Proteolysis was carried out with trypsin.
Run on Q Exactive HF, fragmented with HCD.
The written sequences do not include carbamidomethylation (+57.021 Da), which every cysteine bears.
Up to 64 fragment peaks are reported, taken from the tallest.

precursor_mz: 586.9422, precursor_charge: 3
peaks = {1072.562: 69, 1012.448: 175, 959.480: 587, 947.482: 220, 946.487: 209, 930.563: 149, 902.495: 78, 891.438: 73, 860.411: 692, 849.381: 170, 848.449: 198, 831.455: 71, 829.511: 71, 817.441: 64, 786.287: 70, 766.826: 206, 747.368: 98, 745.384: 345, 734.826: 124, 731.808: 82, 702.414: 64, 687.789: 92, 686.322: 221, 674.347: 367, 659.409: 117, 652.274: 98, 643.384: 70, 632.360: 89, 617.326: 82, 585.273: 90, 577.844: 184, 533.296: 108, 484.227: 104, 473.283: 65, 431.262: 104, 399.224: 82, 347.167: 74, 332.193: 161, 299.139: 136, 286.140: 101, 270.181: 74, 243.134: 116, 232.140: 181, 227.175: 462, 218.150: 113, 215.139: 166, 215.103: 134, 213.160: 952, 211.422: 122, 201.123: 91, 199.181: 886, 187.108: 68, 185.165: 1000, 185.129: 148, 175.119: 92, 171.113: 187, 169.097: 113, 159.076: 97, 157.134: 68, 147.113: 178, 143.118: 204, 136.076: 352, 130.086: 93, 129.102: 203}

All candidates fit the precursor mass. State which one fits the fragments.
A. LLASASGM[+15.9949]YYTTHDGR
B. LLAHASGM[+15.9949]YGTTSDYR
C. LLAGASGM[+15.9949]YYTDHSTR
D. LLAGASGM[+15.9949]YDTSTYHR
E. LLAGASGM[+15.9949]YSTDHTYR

Answer: A (LLASASGM[+15.9949]YYTTHDGR).

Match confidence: 99%
Peak identities:
m/z 136.076: immonium Y
m/z 175.119: y1
m/z 199.181: a2
m/z 227.175: b2
m/z 232.140: y2
m/z 347.167: y3
m/z 484.227: y4
m/z 585.273: y5
m/z 652.274: y11++
m/z 686.322: y6
m/z 687.789: y12++
m/z 734.826: y14-CH4SO++
m/z 747.368: b8
m/z 766.826: y14++
m/z 849.381: y7
m/z 1012.448: y8
Probable co-eluting peptide: VLVDAGADVNAK [z=2] - y1 147.113, b2 213.160, y2 218.150, y3 332.193, y4 431.262, y6 617.326, y7 674.347, y8 745.384, y9 860.411, y10 959.480, y11 1072.562